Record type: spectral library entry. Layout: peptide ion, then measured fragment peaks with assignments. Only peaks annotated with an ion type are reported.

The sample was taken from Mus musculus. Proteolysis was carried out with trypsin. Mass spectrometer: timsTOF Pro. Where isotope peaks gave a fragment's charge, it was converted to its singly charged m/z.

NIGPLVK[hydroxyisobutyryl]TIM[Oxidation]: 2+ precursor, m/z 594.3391
279.13 | 200 (y2)
367.24 | 129 (internal GPLV)
380.18 | 526 (y3)
404.75 | 208 (b7++)
577.33 | 334 (b6-NH3)
629.39 | 150 (y5-CH4SO)
693.39 | 407 (y5)
791.47 | 525 (b7-NH3)
808.49 | 394 (b7)
892.52 | 223 (b8-NH3)
903.52 | 158 (y7)
909.55 | 186 (b8)
942.53 | 418 (y8-H2O)
960.54 | 999 (y8)
1004.61 | 951 (b9-H2O)
1022.63 | 255 (b9)
ID confidence: 90%

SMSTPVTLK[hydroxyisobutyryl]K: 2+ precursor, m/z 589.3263
219.08 | 40 (b2)
328.22 | 26 (internal LK[hydroxyisobutyryl])
361.25 | 71 (y2)
389.15 | 262 (b4-H2O)
407.15 | 44 (b4)
480.30 | 73 (y8++)
575.37 | 47 (y4)
771.49 | 999 (y6)
872.55 | 70 (y7)
959.57 | 569 (y8)
1013.54 | 27 (b9-H2O)
1031.53 | 28 (b9)
1090.63 | 67 (y9)
ID confidence: 85%